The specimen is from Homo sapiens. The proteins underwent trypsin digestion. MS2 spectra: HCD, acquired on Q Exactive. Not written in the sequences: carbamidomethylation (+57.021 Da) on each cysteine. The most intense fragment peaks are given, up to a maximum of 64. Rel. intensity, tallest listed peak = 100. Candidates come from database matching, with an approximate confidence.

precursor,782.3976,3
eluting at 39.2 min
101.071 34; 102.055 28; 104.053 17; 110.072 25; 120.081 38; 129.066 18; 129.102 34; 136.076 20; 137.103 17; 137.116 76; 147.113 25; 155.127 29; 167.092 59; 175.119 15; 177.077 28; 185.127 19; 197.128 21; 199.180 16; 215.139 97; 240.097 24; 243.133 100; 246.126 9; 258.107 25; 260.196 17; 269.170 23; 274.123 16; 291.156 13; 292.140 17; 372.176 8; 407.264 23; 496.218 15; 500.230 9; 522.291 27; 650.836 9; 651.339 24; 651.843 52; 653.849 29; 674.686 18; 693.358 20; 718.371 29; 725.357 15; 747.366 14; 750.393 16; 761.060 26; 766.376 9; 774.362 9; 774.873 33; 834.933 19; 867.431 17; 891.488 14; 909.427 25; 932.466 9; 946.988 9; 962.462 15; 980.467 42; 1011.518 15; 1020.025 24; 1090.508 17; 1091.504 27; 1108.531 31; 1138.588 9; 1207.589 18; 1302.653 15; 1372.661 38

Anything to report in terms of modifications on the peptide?
Yes. The peptide carries the following: oxidation on M6, a heavy SILAC label on K7, a heavy SILAC label on R15 and a heavy SILAC label on K19.

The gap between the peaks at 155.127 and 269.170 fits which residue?
That is a gap of 114.043, so it matches asparagine (N) (residue mass 114.043).

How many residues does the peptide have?
Residues: 19.

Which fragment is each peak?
{"y1 +K(+8.01)": 155.13, "y2 +N": 269.17, "y5 +R(+10.01)EE": 693.36, "y7 +TD": 909.43, "y8 +A": 980.47, "y9 +Q": 1108.53, "y10 +V": 1207.59, "y12++ +LE": 725.36, "b2 +LE": 243.13, "b3 +E": 372.18, "b4 +Q": 500.23, "b9": 1138.59, "y1-H2O": 137.12, "y8-H2O": 962.46, "y9-H2O": 1090.51, "y9-NH3": 1091.50, "a2": 215.14, "parent-CH4SO+++": 761.06, "Imm-Q": 101.07, "Imm-E": 102.06, "Imm-M": 104.05}

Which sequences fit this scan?
LEEQLM(+15.99)K(+8.01)LEVQATDR(+10.01)EENK(+8.01)
Chance of being right: 99%

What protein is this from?
DNA topoisomerase 1 (TOP1, P11387), residues 694 to 712.

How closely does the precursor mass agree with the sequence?
The expected m/z is 782.4003, making the error -3.4 ppm.

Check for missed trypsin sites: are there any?
Missed cleavages: none.